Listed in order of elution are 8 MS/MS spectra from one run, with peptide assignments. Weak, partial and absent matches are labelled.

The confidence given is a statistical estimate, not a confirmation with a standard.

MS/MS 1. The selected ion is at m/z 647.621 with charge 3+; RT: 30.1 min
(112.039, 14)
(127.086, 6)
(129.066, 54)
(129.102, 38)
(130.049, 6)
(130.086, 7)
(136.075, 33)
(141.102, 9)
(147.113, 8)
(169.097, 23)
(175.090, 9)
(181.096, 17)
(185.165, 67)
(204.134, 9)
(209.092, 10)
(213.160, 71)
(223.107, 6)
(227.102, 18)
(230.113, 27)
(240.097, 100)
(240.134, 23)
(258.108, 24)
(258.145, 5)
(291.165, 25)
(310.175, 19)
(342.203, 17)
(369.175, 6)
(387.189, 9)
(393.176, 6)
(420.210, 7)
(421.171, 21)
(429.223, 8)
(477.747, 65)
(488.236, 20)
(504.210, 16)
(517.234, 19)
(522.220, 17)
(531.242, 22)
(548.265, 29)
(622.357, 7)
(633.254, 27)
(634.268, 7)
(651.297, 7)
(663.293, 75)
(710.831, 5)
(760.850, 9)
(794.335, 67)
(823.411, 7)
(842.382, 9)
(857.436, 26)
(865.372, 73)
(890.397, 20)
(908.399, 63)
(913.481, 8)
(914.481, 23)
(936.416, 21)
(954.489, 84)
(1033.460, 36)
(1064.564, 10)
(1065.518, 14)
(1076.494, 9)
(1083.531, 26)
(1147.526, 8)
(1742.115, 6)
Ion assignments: y1 147.113; y2 204.134; y3 291.165; y4 420.210; y5 548.265; y6 663.293; y7 794.335; y8 865.372; y9 936.416; y10 1033.460; y10(2+) 517.234; y14(2+) 760.850; y15(2+) 842.382; b1 130.049; b2 258.108; b3 421.171; b4 522.220; b7 908.399; b9 1076.494; b10 1147.526; y1-H2O 129.102; y1-NH3 130.086; y5-NH3 531.242; b2-H2O 240.097; b4-H2O 504.210; b5-H2O 633.254; b7-H2O 890.397; a2 230.113; a3 393.176; internal PA-CO 141.102; internal PA 169.097; internal EP-H2O 209.092; internal EP 227.102; internal PAA 240.134; internal EK 258.145; internal EPAA 369.175; internal EKE 387.189; internal TEKE 488.236; immonium Y 136.075
Call: (ac)-SQYTEKEPAAMDQESGK
Confidence: confident, 99%
Taxon: Homo sapiens
Stretches of unproven order: E5-E7

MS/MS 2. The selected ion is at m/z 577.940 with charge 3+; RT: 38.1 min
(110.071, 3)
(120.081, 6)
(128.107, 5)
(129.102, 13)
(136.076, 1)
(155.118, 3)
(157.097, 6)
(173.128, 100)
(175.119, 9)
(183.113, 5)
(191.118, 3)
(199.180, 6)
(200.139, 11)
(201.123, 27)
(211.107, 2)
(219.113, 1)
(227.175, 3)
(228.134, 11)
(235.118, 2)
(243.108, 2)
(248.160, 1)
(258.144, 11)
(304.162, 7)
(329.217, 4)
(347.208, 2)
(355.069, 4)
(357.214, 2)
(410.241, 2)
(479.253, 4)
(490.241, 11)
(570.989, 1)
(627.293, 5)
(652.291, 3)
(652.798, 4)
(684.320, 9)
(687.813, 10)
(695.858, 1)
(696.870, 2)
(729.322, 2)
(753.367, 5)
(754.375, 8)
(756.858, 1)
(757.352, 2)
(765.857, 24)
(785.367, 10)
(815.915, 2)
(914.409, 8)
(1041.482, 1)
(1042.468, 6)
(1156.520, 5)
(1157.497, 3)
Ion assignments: y1 175.119; y2 304.162; y3 490.241; y4 627.293; y5 684.320; y6 785.367; y7 914.409; y8 1042.468; y9 1156.520; y10(2+) 652.291; y11(2+) 687.813; y13(2+) 765.857; b2 201.123; b3 258.144; b4 357.214; y13-H2O(2+) 756.858; b2-H2O 183.113; b5-H2O 410.241; a2 173.128; a4 329.217; internal VG-CO 129.102; internal VG 157.097; internal AF-CO 191.118; internal AF 219.113; internal GVA 228.134; internal NQ 243.108; immonium H 110.071; immonium F 120.081; y10(2+) isotope 652.798
Call: TVGVAFNQETGHWER isolated at M+1
Confidence: fairly confident, 90%
Taxon: Homo sapiens
Stretches of unproven order: T1-V2

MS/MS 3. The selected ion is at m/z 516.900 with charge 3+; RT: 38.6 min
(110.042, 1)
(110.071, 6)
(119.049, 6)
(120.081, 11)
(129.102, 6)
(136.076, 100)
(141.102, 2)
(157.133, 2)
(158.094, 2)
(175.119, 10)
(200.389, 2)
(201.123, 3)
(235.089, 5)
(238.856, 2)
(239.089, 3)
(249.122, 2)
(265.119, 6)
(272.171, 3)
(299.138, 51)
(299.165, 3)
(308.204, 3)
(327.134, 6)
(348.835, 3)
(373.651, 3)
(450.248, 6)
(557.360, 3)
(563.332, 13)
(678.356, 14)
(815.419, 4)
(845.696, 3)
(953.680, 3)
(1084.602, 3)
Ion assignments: y1 175.119; y3 450.248; y4 563.332; y5 678.356; y6 815.419; b2 327.134; y1-NH3 158.094; a2 299.138; immonium H 110.071; immonium F 120.081; immonium Y 136.076
Call: YYEYNHDLFQR isolated at M+1
Confidence: fairly confident, 90%
Taxon: Homo sapiens
Stretches of unproven order: E3-N5, F9-Q10

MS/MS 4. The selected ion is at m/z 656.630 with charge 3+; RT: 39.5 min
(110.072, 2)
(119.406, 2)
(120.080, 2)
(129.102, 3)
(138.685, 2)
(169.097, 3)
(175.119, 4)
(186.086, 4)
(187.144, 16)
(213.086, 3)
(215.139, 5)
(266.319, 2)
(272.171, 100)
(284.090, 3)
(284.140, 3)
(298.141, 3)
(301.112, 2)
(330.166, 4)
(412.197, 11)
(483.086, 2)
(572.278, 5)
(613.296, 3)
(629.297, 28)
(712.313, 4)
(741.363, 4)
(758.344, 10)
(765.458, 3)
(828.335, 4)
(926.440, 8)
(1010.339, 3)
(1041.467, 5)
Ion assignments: y1 175.119; y2 272.171; y5 572.278; y6 629.297; y7 758.344; b2 215.139; b3 330.166; b5 613.296; b6 741.363; b8 926.440; b9 1041.467; a2 187.144; internal PA 169.097; internal QG 186.086; internal DP 213.086; internal PW 284.140; internal PAE 298.141; internal GQD 301.112; internal PWQ 412.197
Call: TLDPWQGQDPAEGGQDPR isolated at M+1
Confidence: tentative, 55%
Close rivals: TLDPWQGQ(deam)DPAEGGQDPR (doubtful, 25%); TLDPWQ(deam)GQDPAEGGQDPR (doubtful, 5%)
Taxon: Homo sapiens

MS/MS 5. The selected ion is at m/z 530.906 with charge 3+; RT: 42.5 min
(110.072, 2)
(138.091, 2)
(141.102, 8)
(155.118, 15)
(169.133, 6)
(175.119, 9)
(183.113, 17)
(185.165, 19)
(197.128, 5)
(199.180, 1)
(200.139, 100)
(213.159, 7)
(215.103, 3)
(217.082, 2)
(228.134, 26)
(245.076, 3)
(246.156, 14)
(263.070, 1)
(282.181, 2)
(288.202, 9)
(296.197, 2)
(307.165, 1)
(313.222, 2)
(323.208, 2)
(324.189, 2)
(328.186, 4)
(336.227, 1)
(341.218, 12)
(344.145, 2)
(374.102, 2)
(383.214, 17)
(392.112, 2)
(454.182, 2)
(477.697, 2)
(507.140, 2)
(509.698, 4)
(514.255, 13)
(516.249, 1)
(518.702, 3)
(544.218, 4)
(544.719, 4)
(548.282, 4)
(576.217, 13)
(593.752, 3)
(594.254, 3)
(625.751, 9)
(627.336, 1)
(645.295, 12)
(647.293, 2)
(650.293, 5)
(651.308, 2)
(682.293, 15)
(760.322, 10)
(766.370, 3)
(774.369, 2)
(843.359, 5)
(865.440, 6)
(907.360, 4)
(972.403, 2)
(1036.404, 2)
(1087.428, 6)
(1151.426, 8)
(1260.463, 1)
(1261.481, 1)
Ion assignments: y1 175.119; y2 246.156; y3 383.214; y4 514.255; y5 645.295; y6 760.322; y7 907.360; y7(2+) 454.182; y8 1036.404; y8(2+) 518.702; y9 1151.426; y9(2+) 576.217; y10(2+) 625.751; y11(2+) 682.293; b2 228.134; b3 341.218; y7-CH4SO 843.359; y8-CH4SO 972.403; y8-H2O(2+) 509.698; y9-CH4SO 1087.428; y9-CH4SO(2+) 544.218; y10-CH4SO(2+) 593.752; y11-CH4SO(2+) 650.293; b3-H2O 323.208; b3-NH3 324.189; a2 200.139; a3 313.222; internal LV-CO 185.165; internal LV 213.159; internal VD 215.103; internal DE-CO 217.082; internal DE 245.076; internal M(ox)D 263.070; internal LVD 328.186; internal VDE 344.145; internal DEM(ox)-H2O 374.102; internal DEM(ox) 392.112; internal DEM(ox)D 507.140; immonium H 110.072; y9-CH4SO(2+) isotope 544.719; y10-CH4SO(2+) isotope 594.254
Call: NILVDEM(ox)DMMHAR
Confidence: confident, 99%
Taxon: Homo sapiens
Stretches of unproven order: N1-I2

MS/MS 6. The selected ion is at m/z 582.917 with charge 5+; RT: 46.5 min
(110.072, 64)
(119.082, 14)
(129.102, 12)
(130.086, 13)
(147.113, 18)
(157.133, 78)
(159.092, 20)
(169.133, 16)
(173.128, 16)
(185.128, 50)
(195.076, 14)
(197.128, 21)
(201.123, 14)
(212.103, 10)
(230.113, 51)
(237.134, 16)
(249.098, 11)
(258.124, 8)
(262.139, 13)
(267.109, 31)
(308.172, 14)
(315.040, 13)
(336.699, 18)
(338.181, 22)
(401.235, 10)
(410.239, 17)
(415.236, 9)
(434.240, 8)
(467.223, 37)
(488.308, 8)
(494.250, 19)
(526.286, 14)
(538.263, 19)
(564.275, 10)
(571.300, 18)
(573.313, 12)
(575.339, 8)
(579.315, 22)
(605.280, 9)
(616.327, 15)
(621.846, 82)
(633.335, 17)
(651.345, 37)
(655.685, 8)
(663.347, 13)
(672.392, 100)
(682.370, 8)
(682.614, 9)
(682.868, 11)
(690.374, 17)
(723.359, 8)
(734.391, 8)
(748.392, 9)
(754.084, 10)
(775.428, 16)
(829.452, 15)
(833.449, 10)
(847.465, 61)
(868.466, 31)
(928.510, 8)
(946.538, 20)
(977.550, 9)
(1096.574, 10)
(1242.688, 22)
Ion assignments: y1 147.113; y2 262.139; y4 488.308; y5 575.339; y6 672.392; y6(2+) 336.699; y9 977.550; y11(2+) 573.313; y12 1242.688; y12(2+) 621.846; y13(2+) 690.374; y15(2+) 775.428; y16(2+) 868.466; y16(3+) 579.315; y18(3+) 655.685; y21(3+) 754.084; b2 185.128; b6 651.345; b7 748.392; b8 847.465; b9 946.538; y1-H2O 129.102; y1-NH3 130.086; b6-H2O 633.335; b8-H2O 829.452; b8-H2O(2+) 415.236; a2 157.133; internal PV-CO 169.133; internal TV-CO 173.128; internal PV 197.128; internal TV 201.123; internal TQ-H2O 212.103; internal TQ 230.113; internal VH 237.134; internal HE-H2O 249.098; internal WA 258.124; internal HE 267.109; internal AVH 308.172; internal TVH 338.181; internal PPAPA 434.240; internal TVHE 467.223; internal WAVH 494.250; internal PSLLD 526.286; internal PPAPAH 571.300; immonium H 110.072; immonium W 159.092
Call: LATVHEPVVTQWAVHPPAPAHPSLLDK
Confidence: confident, 99%
Taxon: Homo sapiens
Stretches of unproven order: L1-A2, T3-E6, T10-Q11, A13-V14, P17-A18, P19-H21

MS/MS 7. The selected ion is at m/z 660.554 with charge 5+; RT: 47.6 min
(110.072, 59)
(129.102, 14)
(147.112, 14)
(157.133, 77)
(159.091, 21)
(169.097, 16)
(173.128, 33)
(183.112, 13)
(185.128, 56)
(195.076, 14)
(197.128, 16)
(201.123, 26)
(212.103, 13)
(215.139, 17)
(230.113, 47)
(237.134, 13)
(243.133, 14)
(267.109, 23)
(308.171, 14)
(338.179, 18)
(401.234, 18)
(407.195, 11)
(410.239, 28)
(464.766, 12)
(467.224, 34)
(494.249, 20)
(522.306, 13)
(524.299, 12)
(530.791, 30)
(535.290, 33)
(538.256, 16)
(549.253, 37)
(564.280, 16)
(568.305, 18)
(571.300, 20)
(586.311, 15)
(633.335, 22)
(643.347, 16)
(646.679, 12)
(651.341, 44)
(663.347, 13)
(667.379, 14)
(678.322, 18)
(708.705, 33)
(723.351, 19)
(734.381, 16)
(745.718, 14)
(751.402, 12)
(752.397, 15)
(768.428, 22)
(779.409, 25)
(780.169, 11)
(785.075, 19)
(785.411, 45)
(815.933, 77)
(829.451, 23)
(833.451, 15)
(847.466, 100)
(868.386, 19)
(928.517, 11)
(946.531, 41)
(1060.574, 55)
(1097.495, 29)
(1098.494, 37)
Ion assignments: y1 147.112; y3 407.195; y4 535.290; y9 1060.574; y9(2+) 530.791; y15(2+) 815.933; y18(3+) 646.679; y19(3+) 708.705; y21(3+) 785.075; b2 185.128; b5 522.306; b6 651.341; b8 847.466; b9 946.531; b10(2+) 524.299; b22(3+) 779.409; y1-H2O 129.102; b6-H2O 633.335; b8-H2O 829.451; b9-H2O 928.517; b9-H2O(2+) 464.766; a2 157.133; internal PA 169.097; internal TV-CO 173.128; internal TV-H2O 183.112; internal PV 197.128; internal TV 201.123; internal TQ-H2O 212.103; internal TQ 230.113; internal VH 237.134; internal HE 267.109; internal AVH 308.171; internal TVH 338.179; internal TVHE 467.224; internal WAVH 494.249; internal PPAPAH 571.300; immonium H 110.072; immonium W 159.091; y21(3+) isotope 785.411
Call: LATVHEPVVTQWAVHPPAPAHPSLLDKMEK
Confidence: fairly confident, 90%
Taxon: Homo sapiens
Stretches of unproven order: L1-A2, T3-H5, P7-V8, A13-H15, P16-H21, S23-D26, M28-E29

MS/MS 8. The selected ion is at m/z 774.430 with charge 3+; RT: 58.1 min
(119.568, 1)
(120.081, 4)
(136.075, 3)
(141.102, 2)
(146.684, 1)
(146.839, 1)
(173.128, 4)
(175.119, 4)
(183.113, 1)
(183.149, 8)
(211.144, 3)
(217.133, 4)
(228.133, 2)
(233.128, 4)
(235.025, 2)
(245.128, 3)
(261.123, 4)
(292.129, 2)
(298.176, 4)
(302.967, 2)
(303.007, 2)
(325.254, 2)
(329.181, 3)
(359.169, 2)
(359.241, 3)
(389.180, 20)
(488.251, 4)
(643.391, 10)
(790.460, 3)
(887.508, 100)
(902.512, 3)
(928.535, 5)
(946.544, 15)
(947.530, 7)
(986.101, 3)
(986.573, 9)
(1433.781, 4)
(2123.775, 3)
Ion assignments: y1 175.119; y3 359.241; y6 643.391; y7 790.460; y8 887.508; y9 986.573; b2 211.144; b3 298.176; b9 946.544; b13 1433.781; b9-H2O 928.535; a2 183.149; internal PF-CO 217.133; internal QV 228.133; internal PY-CO 233.128; internal PF 245.128; internal PY 261.123; internal YQ 292.129; internal PFN 359.169; internal PYQ 389.180; internal PYQV 488.251; immonium F 120.081; immonium Y 136.075
Call: PLSPLHSLTPYQVPFNAVALR isolated at M+1
Confidence: fairly confident, 90%
Taxon: Homo sapiens
Stretches of unproven order: P1-L2, P4-T9, P10-Q12, N16-V18, A19-L20

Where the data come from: Sample: Homo sapiens. The digesting enzyme was trypsin. Fragmentation was done with HCD.